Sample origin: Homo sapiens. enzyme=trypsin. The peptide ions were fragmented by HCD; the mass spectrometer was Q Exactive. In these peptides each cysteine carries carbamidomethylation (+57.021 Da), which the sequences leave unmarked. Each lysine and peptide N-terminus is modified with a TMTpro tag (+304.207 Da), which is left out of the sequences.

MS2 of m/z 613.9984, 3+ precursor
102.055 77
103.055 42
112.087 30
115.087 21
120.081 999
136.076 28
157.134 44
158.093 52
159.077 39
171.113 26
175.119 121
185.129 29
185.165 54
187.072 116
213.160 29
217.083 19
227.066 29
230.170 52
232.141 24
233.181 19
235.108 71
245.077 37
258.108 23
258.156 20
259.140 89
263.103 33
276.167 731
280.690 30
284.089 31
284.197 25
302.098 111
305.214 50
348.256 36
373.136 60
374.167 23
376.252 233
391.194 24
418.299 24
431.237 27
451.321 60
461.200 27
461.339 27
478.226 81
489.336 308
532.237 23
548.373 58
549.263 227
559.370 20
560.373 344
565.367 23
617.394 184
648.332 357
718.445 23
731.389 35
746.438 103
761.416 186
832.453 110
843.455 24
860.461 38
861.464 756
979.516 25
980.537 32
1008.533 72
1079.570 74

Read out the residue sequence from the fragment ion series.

The precursor at m/z 613.9984, charge 3+, has a neutral mass of 1838.973 Da.

Starting from water plus a proton (19.018), the y series reads from the C-terminus:
y1 175.119: +156.101 = R
y2 276.167: +101.048 = T
y3 391.194: +115.027 = D
y4 478.226: +87.032 = S
y5 549.263: +71.037 = A
y6 648.332: +99.069 = V
y7 761.416: +113.084 = L/I
y8 832.453: +71.037 = A
y9 979.516: +147.063 = F
Last y ion to MH+: 860.46 = a gap, left open

From a start of one proton (1.007), the b ions read from the N-terminal end:
b1 376.252: +375.245 = A with the terminal +304.21
b2 489.336: +113.084 = L/I
b3 560.373: +71.037 = A
b4 617.394: +57.021 = G
b5 746.438: +129.044 = E
b6 861.464: +115.026 = D
b7 1008.533: +147.069 = F
b8 1079.570: +71.037 = A

The matched sequence, AIAGEDFAIVASDTR, has a theoretical mass of 1838.970 Da. Note that the steps do not separate L from I.

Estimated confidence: secure, 99%
Interpreted peaks:
y1 175.119
y2 276.167
y3 391.194
y4 478.226
y5 549.263
y6 648.332
y7 761.416
y8 832.453
y9 979.516
b1 376.252
b2 489.336
b3 560.373
b4 617.394
b5 746.438
b6 861.464
b7 1008.533
b8 1079.570
y1-NH3 158.093
y2-H2O 258.156
y2-NH3 259.140
y3-NH3 374.167
y4-NH3 461.200
y5-NH3 532.237
b6-H2O 843.455
a1 348.256
a2 461.339
a5 718.445
a7 980.537
internal-IA-CO 157.134
internal-AS 159.077
internal-VA 171.113
internal-IA 185.129
internal-IV-CO 185.165
internal-GE 187.072
internal-IV 213.160
internal-DT 217.083
internal-ED-H2O 227.066
internal-DF-CO 235.108
internal-ED 245.077
internal-AGE 258.108
internal-DF 263.103
internal-GED-H2O 284.089
internal-AIV 284.197
internal-GED 302.098
internal-AGED 373.136
immonium E 102.055
immonium R-NH3 112.087
immonium F 120.081
tag ion 305.214